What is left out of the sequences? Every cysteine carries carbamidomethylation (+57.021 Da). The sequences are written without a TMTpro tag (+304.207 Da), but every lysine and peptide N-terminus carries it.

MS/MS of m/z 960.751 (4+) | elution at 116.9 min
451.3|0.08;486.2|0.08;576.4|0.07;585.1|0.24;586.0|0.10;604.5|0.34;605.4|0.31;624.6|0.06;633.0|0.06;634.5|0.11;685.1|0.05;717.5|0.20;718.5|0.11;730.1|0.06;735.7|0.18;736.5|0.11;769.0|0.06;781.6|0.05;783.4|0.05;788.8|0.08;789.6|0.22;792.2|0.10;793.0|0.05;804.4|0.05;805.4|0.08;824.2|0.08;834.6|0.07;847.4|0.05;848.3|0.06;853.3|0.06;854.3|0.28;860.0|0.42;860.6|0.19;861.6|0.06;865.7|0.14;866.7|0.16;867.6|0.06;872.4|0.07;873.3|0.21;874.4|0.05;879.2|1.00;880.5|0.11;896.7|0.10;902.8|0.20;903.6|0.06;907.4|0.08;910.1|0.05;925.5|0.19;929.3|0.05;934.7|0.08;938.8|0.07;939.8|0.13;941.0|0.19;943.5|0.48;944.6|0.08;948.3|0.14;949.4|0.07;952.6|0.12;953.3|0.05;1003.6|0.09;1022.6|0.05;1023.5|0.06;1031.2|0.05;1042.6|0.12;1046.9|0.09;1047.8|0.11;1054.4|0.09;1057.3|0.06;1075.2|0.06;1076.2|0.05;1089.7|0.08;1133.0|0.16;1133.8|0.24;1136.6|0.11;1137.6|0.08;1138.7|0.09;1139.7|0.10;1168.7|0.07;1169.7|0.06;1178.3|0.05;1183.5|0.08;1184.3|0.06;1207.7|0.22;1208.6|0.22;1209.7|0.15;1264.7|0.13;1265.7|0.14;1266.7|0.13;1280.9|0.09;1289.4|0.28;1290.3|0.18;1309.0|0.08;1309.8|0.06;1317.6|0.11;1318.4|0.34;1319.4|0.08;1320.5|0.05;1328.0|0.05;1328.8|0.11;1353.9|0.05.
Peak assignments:
451.3: y1+
576.4: a3+
585.1: y8++
604.5: b3+
634.5: y9++
717.5: b4+
718.5: b4+ iso1
735.7: y11++
792.2: y12++
804.4: b5+
952.6: y6-H2O+
1022.6: b7+
1046.9: y16++ or b18-H2O++
1075.2: y17++
1133.0: y18++
1136.6: b8+
1137.6: b8+ iso1
1168.7: y8+
1183.5: y19++
1207.7: b9+
1264.7: b10+
1317.6: y22++
Match: EGLLSM[Oxidation]ANAGPNTN[Deamidated]GSQFFITTVPTPHLDGK
Estimated confidence: moderate, 70%
Other candidates: EGLLSM[Oxidation]ANAGPNTNGSQ[Deamidated]FFITTVPTPHLDGK [very weak, 15%]; EGLLSM[Oxidation]AN[Deamidated]AGPNTNGSQFFITTVPTPHLDGK [very weak, 5%]; EGLLSM[Oxidation]ANAGPN[Deamidated]TNGSQFFITTVPTPHLDGK [very weak, 5%]
Localization is not certain.
Observed mass: 3838.975 Da

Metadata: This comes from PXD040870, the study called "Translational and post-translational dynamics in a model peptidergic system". Source species: Rattus norvegicus. Sample details: strain: Sprague Dawley; material: supraoptic nucleus (neuronal cell bodies); group: treatments mixed within TMT plex: control and 48 h water deprivation; fraction: 12. The digestion used trypsin. The instrument was Orbitrap Fusion Lumos, and the fragmentation method was CID. The fragment scans are low resolution (about ±0.5 m/z).